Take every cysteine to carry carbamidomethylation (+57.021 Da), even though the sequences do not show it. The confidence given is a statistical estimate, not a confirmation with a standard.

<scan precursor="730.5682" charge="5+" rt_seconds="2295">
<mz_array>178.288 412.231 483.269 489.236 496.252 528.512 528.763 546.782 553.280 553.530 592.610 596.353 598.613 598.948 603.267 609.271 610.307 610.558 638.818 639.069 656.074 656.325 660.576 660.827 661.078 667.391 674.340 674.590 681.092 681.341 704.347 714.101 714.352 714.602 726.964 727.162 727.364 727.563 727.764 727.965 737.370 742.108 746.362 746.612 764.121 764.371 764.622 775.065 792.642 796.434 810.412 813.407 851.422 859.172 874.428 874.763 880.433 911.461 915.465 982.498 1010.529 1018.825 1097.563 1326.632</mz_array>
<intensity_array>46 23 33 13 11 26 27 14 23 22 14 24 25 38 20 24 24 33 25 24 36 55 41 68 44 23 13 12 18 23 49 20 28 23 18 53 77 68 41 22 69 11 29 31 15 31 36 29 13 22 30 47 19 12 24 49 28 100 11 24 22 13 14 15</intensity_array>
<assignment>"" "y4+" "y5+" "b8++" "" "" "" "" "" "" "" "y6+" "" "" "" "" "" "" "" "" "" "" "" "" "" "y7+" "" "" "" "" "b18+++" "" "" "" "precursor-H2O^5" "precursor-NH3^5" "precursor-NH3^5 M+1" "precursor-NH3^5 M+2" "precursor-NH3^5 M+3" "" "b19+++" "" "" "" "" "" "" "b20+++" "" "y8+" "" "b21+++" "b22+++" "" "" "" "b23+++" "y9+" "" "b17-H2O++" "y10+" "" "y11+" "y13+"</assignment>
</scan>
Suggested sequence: RRPGMYTDTTRPNHLGQEVIDNSVDEALAGHAK [fairly confident, 90%]
Modified residues: none
Molecular formula: C153H246N50O52S
Theoretical neutral mass: 3647.7863 Da
Cleavages seen: 13 of 32
Source protein: DNA topoisomerase 4 subunit B (parE, P20083)
Protein positions: 21-53
Species: Escherichia coli
Neutral mass: 3647.805 Da
Residues whose order the peaks leave open: R1-D8, T9-E18, G30-K33

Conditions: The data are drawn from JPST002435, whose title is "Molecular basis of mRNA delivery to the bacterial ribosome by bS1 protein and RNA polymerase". Organism: Escherichia coli. The digest was prepared with trypsin. The instrument was Orbitrap Fusion Lumos, and the fragmentation method was HCD.